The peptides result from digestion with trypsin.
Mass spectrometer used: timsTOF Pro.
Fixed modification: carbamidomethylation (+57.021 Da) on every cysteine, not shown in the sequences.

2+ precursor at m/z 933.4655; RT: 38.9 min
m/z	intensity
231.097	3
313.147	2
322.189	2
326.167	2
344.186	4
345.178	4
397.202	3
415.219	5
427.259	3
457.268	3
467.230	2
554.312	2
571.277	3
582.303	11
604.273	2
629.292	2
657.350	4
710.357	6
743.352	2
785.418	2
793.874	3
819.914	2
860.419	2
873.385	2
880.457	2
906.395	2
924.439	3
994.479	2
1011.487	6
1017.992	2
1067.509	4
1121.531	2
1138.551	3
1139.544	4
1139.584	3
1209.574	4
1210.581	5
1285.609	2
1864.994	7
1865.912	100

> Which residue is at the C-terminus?
Arginine (R)

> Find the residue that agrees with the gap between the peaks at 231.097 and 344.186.
The residue matching the gap of 113.089 is leucine or isoleucine (L/I), residue mass 113.084.

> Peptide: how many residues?
The peptide has 17 residues.

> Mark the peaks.
y2 322.19
y4 582.30
y6 710.36
y9 1067.51
y10 1138.55
y11 1209.57
b2 231.10
b3 344.19
b4 415.22
b6 657.35
y10-17 1121.53
b3-18 326.17
b4-18 397.20
prec-18^2 924.44
prec 1865.91
int. ELAL 427.26
y11 13C 1210.58

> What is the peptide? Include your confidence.
TELALEAAGHYGAPYFR
Estimated confidence: 0.99

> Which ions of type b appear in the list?
b2, b3, b4 and b6.